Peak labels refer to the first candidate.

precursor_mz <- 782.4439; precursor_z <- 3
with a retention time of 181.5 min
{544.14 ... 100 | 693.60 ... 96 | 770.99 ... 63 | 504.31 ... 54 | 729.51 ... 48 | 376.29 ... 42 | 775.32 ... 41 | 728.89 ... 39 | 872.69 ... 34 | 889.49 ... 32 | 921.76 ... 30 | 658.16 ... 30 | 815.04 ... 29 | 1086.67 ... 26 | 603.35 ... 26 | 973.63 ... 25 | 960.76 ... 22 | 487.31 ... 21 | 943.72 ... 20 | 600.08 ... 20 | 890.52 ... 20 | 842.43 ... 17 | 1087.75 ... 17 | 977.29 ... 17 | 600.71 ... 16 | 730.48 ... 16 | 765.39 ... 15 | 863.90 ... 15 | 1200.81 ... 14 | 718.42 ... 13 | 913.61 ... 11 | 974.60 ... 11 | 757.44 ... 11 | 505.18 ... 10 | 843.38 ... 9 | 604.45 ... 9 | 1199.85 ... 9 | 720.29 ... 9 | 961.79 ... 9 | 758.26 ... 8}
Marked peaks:
376.29	y_1 +K(+229.16)
504.31	y_2 +Q
603.35	y_3 +V
718.42	y_4 +D
775.32	y_5 +G
889.49	y_6 +N
960.76	y_7 +A
729.51	b_5
842.43	b_6 +L
973.63	b_7 +M
1086.67	b_8 +I
1199.85	b_9 +L
600.71	b_9++
658.16	b_10++ +D
693.60	b_11++ +A
728.89	b_12++ +A
921.76	b_16++
757.44	y_5-H2O
487.31	y_2-NH3 or b_7++
505.18	y_2 isotope
604.45	y_3 isotope
730.48	b_5 isotope
843.38	b_6 isotope
890.52	y_6 isotope
961.79	y_7 isotope
974.60	b_7 isotope
1087.75	b_8 isotope
Top hit: (+229.16)-TADLVLMILDAANGDVQK(+229.16) (0.99)
Modified residues: a TMT 6/10/11-plex tag on the N-terminus and a TMT 6/10/11-plex tag on K18; Calculated monoisotopic mass: 2344.3078 Da; Share of listed intensity explained: 66%; Bonds covered: 13 of 17; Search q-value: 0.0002; From protein: Developmentally-regulated GTP-binding protein 2 (PAPYR_3672, A0ABQ8UM67); Protein's organism: Paratrimastix pyriformis; Measured neutral mass: 2344.310 Da; Residues whose order the peaks leave open: T1-V5

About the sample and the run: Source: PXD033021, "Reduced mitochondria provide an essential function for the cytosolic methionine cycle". In terms of species, the sample is from Paratrimastix pyriformis. Experimental condition: material: cells; tmt channels: differential centrifugation subcellular fractions (LOPIT). Enzyme: trypsin. Spectra from Orbitrap Fusion, fragmentation method CID. Expect fragment mass errors of up to 0.5 m/z.